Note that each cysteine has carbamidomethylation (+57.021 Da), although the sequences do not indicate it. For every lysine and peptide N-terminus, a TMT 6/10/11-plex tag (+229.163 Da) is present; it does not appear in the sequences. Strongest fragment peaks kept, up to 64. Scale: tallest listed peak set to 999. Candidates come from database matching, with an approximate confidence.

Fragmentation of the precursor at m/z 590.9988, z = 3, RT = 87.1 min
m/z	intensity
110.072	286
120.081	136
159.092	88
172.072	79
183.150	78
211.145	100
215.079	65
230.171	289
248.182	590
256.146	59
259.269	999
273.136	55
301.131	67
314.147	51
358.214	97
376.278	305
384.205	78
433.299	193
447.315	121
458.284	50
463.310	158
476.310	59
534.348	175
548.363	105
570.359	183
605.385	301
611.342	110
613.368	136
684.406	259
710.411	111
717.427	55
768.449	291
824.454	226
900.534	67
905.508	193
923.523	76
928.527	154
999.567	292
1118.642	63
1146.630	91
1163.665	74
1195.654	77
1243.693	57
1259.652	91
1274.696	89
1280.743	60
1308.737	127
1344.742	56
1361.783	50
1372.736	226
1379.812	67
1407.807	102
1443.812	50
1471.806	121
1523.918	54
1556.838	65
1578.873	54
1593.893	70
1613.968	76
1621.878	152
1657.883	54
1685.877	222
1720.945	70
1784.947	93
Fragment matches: y1 = 376.278, tag ion = 230.171, immonium H = 110.072, b5 = 824.454, y2 = 433.299, b6-18 = 905.508, y3 = 570.359, immonium F = 120.081, b4 = 710.411, b3 = 611.342, b6 = 923.523, y4 = 717.427
Top hit: FSFVNVMFHGK
Estimated confidence: 0.99
Other possibilities: none close
Modified residues: only the fixed ones | Calculated mass: 1769.9693 Da | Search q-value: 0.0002 | Organism: Bacillus subtilis | Measured neutral mass: 1769.975 Da | Residues whose order the peaks leave open: F1-F3
Likely co-fragmented peptide: VFHAPFAFQQLGLQTAK [z=4] - y2 = 447.315, b2 = 476.310, y3 = 548.363, b3 = 613.368, b4 = 684.406, b6 = 928.527, b7 = 999.567, b8 = 1146.630, b9 = 1274.696

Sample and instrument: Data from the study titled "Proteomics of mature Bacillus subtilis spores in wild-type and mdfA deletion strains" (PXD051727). The origin of the sample is Bacillus subtilis PY79. Proteins were proteolysed with trypsin. Instrument for these spectra: Orbitrap Fusion.